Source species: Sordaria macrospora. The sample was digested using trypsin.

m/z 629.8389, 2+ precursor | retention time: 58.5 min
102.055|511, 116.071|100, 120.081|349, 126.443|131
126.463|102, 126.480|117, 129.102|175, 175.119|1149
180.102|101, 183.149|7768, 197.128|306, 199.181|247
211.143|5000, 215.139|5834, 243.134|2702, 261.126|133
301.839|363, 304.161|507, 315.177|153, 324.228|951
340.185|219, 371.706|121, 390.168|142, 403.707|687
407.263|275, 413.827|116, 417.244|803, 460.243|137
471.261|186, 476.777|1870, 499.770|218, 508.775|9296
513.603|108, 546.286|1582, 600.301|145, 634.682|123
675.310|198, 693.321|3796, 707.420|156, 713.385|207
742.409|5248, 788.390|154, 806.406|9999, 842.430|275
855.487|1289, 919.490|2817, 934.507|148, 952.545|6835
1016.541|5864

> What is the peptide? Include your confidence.
LEPIIM[Oxidation]ELER
Match probability: 99%

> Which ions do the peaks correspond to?
ion	m/z
y1	175.119
y2	304.161
y3	417.244
y4	546.286
y5	693.321
y6	806.406
y6++	403.707
y7	919.490
y8	1016.541
y8++	508.775
b2	243.134
b3	340.185
b6	713.385
b7	842.430
y5-H2O	675.310
y6-CH4SO	742.409
y6-H2O	788.390
y6-CH4SO++	371.706
y7-CH4SO	855.487
y8-CH4SO	952.545
y8-CH4SO++	476.777
y8-H2O++	499.770
a2	215.139
internal-PI-CO	183.149
internal-PI	211.143
internal-IM[Oxidation]	261.126
internal-PII	324.228
internal-IM[Oxidation]E	390.168
internal-PIIM[Oxidation]	471.261
internal-PIIM[Oxidation]E	600.301
imm(E)	102.055

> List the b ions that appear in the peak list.
b2, b3, b6 and b7.

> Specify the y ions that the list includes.
y1, y2, y3, y4, y5, y6, y7 and y8.

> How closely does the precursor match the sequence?
That is an error of -0.5 ppm, since the calculated m/z is 629.8392.

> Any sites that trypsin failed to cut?
Missed cleavages: none.